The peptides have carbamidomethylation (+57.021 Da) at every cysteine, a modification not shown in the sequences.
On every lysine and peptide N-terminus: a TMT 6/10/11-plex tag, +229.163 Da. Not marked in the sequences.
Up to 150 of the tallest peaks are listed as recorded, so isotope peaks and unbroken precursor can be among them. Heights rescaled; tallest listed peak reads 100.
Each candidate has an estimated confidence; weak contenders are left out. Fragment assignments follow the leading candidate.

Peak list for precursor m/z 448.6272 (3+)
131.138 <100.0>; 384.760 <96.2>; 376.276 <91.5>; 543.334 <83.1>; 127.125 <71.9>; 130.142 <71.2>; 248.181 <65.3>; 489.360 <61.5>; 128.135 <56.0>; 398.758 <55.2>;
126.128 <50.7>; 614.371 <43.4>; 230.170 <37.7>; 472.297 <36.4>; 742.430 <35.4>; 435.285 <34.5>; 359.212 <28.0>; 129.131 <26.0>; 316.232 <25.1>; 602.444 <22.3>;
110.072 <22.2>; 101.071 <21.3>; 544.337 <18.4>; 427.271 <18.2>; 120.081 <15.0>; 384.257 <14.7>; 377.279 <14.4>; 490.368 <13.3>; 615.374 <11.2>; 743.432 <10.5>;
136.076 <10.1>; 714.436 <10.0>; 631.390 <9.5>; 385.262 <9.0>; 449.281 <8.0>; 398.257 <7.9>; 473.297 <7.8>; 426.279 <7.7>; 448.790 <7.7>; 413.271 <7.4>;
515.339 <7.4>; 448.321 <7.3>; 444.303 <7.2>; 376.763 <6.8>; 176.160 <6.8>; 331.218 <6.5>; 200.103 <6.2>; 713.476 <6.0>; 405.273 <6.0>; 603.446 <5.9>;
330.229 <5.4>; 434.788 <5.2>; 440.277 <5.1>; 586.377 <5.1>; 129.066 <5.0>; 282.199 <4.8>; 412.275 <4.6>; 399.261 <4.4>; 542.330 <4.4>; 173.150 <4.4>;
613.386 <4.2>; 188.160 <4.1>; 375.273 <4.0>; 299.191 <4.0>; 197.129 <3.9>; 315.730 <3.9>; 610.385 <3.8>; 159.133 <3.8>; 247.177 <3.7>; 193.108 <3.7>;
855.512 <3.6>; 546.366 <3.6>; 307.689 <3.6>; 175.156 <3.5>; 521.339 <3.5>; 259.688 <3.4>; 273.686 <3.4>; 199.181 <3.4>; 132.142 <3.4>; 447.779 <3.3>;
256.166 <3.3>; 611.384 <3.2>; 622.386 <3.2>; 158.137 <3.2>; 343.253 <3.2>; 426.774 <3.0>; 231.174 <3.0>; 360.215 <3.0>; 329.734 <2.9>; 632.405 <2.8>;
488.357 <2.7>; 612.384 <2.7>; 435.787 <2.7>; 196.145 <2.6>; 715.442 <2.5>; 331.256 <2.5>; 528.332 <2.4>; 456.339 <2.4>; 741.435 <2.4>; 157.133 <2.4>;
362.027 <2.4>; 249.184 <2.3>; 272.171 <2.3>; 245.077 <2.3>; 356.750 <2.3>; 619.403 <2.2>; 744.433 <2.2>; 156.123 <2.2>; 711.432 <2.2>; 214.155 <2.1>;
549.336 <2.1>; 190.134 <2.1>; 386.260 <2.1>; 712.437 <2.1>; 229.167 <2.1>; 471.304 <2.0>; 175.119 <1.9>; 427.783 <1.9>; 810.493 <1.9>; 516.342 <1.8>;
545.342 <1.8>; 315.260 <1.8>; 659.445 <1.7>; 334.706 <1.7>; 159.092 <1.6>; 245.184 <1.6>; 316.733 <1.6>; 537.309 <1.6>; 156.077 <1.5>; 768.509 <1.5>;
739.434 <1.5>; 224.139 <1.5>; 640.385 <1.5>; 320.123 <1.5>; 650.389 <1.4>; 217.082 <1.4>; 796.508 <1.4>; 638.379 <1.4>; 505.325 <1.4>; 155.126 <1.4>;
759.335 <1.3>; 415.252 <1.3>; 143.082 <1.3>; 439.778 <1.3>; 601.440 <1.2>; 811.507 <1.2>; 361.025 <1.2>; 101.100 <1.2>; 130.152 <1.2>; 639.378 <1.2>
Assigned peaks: 376.276 (y1); 489.360 (y2); 245.184 (y2(2+)); 602.444 (y3); 359.212 (b1); 472.297 (b2); 543.334 (b3); 614.371 (b4); 742.430 (b5); 855.512 (b6); 713.476 (y4-17); 331.218 (a1); 444.303 (a2); 515.339 (a3); 586.377 (a4); 714.436 (a5); 256.166 (internal LAA); 101.071 (imm(Q)); 230.170 (cleaved tag); 126.128 (reporter ion); 127.125 (reporter ion); 128.135 (reporter ion); 129.131 (reporter ion); 130.142 (reporter ion); 131.138 (reporter ion); 132.142 (reporter ion 13C); 231.174 (cleaved tag 13C); 360.215 (b1 13C); 377.279 (y1 13C); 473.297 (b2 13C); 490.368 (y2 13C); 516.342 (a3 13C); 544.337 (b3 13C); 545.342 (b3 13C2); 603.446 (y3 13C); 615.374 (b4 13C); 715.442 (a5 13C); 743.432 (b5 13C); 744.433 (b5 13C2)
Matches:
- ELAAQLIK, high
Modifications: only the fixed ones
Monoisotopic mass: 1342.8590 Da
Bond coverage: 7 of 7
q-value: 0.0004
Taxon: Bos taurus
Measured neutral mass: 1342.860 Da
Residues the ladder does not order: none

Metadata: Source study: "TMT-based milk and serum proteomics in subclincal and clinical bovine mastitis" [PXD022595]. This sample is of Bos taurus origin. Sample details: material: serum. Protease for the digest: trypsin. Spectra were acquired on Q Exactive.